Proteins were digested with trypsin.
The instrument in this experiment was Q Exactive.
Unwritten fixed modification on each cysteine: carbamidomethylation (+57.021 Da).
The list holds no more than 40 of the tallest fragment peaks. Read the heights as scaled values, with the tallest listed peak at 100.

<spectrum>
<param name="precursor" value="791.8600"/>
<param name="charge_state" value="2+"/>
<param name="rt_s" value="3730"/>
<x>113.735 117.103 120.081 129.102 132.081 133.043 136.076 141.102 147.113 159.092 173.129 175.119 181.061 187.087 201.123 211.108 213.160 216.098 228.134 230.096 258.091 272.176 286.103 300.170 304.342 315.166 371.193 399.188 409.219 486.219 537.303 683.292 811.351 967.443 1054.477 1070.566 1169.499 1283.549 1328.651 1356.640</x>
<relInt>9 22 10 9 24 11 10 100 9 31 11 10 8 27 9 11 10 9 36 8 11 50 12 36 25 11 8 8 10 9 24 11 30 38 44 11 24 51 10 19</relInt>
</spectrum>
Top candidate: LWNDSGVQNCFSR
P(correct): 0.99
PTMs: only the fixed ones; Formula: C67H99N21O22S; Error: +3.8 ppm; Share of listed intensity explained: 48%; Bond coverage: 8 of 12; Neutral mass: 1581.705 Da
Fragment ions: 175.119 is y1+ | 409.219 is y3+ | 683.292 is y5+ | 811.351 is y6+ | 967.443 is y8+ | 1054.477 is y9+ | 1169.499 is y10+ | 1283.549 is y11+ | 300.170 is b2+ | 272.176 is a2+ | 228.134 is int VQ | 120.081 is immonium F | 133.043 is immonium C(cam) | 159.092 is immonium W